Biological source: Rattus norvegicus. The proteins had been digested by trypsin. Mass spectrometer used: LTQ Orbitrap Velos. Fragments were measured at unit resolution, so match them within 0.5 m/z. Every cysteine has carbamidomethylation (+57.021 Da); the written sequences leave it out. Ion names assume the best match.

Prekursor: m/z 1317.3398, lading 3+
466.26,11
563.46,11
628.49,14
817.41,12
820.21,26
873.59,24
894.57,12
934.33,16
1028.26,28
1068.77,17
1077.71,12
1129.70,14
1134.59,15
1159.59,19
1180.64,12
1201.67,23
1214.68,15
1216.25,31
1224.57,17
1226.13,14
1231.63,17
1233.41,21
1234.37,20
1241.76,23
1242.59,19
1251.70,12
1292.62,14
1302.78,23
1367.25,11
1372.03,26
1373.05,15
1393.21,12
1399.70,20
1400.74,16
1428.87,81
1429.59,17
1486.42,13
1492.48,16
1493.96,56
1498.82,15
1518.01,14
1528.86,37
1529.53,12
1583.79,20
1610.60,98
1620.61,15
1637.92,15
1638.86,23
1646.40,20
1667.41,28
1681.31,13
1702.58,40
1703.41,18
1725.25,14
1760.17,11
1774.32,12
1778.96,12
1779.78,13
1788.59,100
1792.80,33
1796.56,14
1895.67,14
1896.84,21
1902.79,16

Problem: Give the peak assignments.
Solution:
- y9, 873.59
- y12, 1201.67
- y16, 1638.86
- y16²⁺, 820.21
- y18²⁺, 934.33
- y20²⁺, 1028.26
- y21²⁺, 1077.71
- y22²⁺, 1134.59
- y24²⁺, 1241.76
- y26²⁺, 1372.03
- y27²⁺, 1428.87
- y29²⁺, 1528.86
- y30²⁺, 1610.60
- y31²⁺, 1667.41
- y32²⁺, 1702.58
- y33²⁺, 1760.17
- y34²⁺, 1788.59
- b8, 894.57
- b30²⁺, 1646.40
- b33²⁺, 1774.32
- y21-H2O²⁺, 1068.77
- b16-H2O, 1778.96
- b23-H2O²⁺, 1231.63
- b16-H2O M+1, 1779.78

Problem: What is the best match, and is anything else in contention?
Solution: VFQGNANYAENFIQSIVSTVEPALRQEATLVVGGDGR (99%)